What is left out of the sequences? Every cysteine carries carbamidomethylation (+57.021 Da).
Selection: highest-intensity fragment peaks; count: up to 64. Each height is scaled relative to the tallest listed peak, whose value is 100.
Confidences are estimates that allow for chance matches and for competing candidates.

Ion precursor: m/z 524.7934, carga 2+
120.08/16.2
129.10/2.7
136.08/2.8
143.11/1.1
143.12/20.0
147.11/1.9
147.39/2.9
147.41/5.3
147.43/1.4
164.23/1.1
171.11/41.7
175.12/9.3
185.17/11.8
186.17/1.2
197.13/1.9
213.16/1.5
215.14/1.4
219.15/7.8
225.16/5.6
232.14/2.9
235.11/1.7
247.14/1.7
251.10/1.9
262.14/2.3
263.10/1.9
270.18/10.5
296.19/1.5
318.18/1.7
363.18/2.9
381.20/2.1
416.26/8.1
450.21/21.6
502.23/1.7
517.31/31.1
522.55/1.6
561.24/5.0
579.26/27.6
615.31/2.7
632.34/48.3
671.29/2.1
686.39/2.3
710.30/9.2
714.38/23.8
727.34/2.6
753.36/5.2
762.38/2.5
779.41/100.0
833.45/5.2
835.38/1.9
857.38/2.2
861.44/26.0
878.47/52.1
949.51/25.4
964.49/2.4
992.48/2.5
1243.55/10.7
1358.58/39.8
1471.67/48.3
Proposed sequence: VAVFDTGLAR
Conf.: 99%
Runners-up: none
Modifications: none | Formula: C47H77N13O14 | Theoretical neutral mass: 1047.5713 Da | Mass error: +0.9 ppm | Order not shown by the fragments: G7-A9
Marked peaks: y7 at 779.41 | y8 at 878.47 | y6 at 632.34 | b2 at 171.11 | y5 at 517.31 | y8-NH3 at 861.44 | y9 at 949.51 | a2 at 143.12 | imm F at 120.08 | b3 at 270.18 | y1 at 175.12 | y4 at 416.26 | internal-VF-CO at 219.15 | b6-H2O at 615.31 | y7-NH3 at 762.38 | y7-H2O 2+ at 381.20 | internal-FD at 263.10 | internal-AVF at 318.18 | internal-VF at 247.14 | internal-FD-CO at 235.11

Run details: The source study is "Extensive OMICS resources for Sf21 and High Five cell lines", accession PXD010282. Species listed for the study: Spodoptera frugiperda and Trichoplusia ni. Experimental condition: strain: High Five; material: cells; extract: tryptic peptides, high pH reversed-phase prefractionated; method: MaxQuant Andromeda peak list, HCD FTMS. Digestion of the proteins employed trypsin. Note that fragments of known charge are reported as if singly charged.